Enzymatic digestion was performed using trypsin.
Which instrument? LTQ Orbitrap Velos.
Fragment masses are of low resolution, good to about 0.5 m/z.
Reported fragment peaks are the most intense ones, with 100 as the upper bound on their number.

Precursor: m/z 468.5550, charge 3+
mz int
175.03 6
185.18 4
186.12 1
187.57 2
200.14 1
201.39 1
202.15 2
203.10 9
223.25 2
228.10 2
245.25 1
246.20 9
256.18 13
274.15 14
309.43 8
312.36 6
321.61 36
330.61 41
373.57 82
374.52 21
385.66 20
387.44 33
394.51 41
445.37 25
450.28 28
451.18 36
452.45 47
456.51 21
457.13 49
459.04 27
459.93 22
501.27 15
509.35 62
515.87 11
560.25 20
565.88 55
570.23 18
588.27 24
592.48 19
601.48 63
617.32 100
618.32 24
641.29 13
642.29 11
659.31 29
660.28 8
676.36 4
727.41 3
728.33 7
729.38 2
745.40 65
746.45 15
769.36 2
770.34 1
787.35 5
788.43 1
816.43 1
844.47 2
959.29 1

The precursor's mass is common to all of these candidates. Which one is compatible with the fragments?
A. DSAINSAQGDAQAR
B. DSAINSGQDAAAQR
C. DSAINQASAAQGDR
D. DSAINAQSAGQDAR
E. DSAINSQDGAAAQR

Result: A, DSAINSAQGDAQAR.

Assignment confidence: 99%
Marked peaks:
m/z 185.18: b_2-H2O+
m/z 203.10: b_2+
m/z 223.25: y_4++
m/z 246.20: y_2+
m/z 256.18: b_3-H2O+
m/z 274.15: b_3+
m/z 309.43: y_6++
m/z 330.61: b_7++
m/z 373.57: y_7++
m/z 394.51: b_8++
m/z 445.37: y_4+
m/z 452.45: y_9++
m/z 501.27: b_5+
m/z 509.35: y_10++
m/z 515.87: b_11++
m/z 560.25: y_5+ or a_6+
m/z 565.88: y_11++
m/z 570.23: b_6-H2O+
m/z 588.27: b_6+
m/z 592.48: y_12-H2O++
m/z 601.48: y_12++
m/z 617.32: y_6+
m/z 618.32: y_6+ 13C
m/z 641.29: b_7-H2O+
m/z 659.31: b_7+
m/z 660.28: b_7+ 13C
m/z 727.41: y_7-H2O+
m/z 728.33: y_7-NH3+
m/z 729.38: y_7-NH3+ 13C
m/z 745.40: y_7+
m/z 746.45: y_7+ 13C
m/z 769.36: b_8-H2O+
m/z 787.35: b_8+
m/z 788.43: b_8+ 13C
m/z 816.43: y_8+
m/z 844.47: b_9+